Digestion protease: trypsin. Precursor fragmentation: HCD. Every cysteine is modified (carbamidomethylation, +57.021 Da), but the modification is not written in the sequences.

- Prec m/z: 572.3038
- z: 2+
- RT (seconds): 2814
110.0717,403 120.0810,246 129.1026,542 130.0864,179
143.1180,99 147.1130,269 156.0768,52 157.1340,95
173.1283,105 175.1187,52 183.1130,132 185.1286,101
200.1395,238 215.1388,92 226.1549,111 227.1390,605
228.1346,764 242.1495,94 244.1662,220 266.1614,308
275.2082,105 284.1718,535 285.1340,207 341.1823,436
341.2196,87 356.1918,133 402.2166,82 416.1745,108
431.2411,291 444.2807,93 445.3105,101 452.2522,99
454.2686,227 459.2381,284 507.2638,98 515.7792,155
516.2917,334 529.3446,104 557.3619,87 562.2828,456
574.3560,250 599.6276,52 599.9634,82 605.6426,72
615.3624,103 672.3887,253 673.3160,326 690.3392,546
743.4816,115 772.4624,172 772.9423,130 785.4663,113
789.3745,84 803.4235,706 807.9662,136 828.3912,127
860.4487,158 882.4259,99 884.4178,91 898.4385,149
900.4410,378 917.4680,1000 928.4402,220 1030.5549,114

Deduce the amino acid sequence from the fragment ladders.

With m/z 572.3038 and charge 2+, the precursor has a neutral mass of 1142.593 Da.

y-ion series, C-terminus onward, starting at 19.018 (water plus a proton):
y1 147.1130: +128.0952 = K
y2 284.1718: +137.0588 = H
y3 431.2411: +147.0693 = F
y4 562.2828: +131.0417 = M
y5 690.3392: +128.0564 = Q
y6 803.4235: +113.0843 = L/I
y7 917.4680: +114.0445 = N
y8 1030.5549: +113.0869 = L/I
Remaining mass between the last y ion and MH+: 113.05 = A with the terminal +42.01

From the N-terminus, the b series, with one proton (1.007) as its origin:
b(n) 227.1390: +226.1317 = an open gap
b(n) 341.1823: +114.0433 = N
b(n) 454.2686: +113.0863 = L/I

The matching peptide is [+42.0106]-AINLQMFHK; 1142.591 Da is its calculated mass. Note that the steps do not separate L from I.

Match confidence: 0.99
Annotation:
  110.0717 immonium H
  120.0810 immonium F
  129.1026 y_1-H2O
  130.0864 y_1-NH3
  147.1130 y_1
  200.1395 internal IN-CO
  227.1390 b_2
  228.1346 internal IN
  242.1495 internal LQ
  266.1614 y_2-H2O
  284.1718 y_2
  285.1340 internal FH
  341.1823 b_3
  341.2196 internal INL
  356.1918 internal NLQ
  402.2166 y_6^2
  416.1745 internal MFH
  431.2411 y_3
  454.2686 b_4
  459.2381 y_7^2
  507.2638 y_8-NH3^2
  515.7792 y_8^2
  562.2828 y_4
  673.3160 y_5-NH3
  690.3392 y_5
  803.4235 y_6
  900.4410 y_7-NH3
  917.4680 y_7
  1030.5549 y_8